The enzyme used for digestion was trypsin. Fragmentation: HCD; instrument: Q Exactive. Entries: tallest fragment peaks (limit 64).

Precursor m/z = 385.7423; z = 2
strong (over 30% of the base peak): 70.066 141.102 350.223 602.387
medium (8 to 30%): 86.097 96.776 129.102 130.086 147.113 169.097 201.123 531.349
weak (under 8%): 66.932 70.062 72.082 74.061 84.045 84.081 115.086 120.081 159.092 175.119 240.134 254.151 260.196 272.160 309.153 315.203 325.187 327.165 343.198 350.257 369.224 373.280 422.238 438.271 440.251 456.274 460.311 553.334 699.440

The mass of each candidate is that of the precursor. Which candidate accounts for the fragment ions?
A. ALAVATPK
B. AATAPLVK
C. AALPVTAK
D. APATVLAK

D; APATVLAK. Totals of matched b and y ions: 3 for A, 3 for B, 4 for C and 9 for D.

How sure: 99%
Assigned peaks: y1 +K (147.11), y5 (531.35), y6 +A (602.39), y7 +P (699.44), y7²⁺ (350.22), b2 +AP (169.10), b3 +A (240.13), b5 +TV (440.25), b6 +L (553.33), y1-H2O (129.10), y1-NH3 (130.09), y2-NH3 (201.12), b5-H2O (422.24), a2 (141.10), internal ATV-H2O (254.15), internal ATV (272.16), immonium P (70.07), immonium V (72.08), immonium T (74.06), immonium K-NH3 (84.08), immonium L/I (86.10)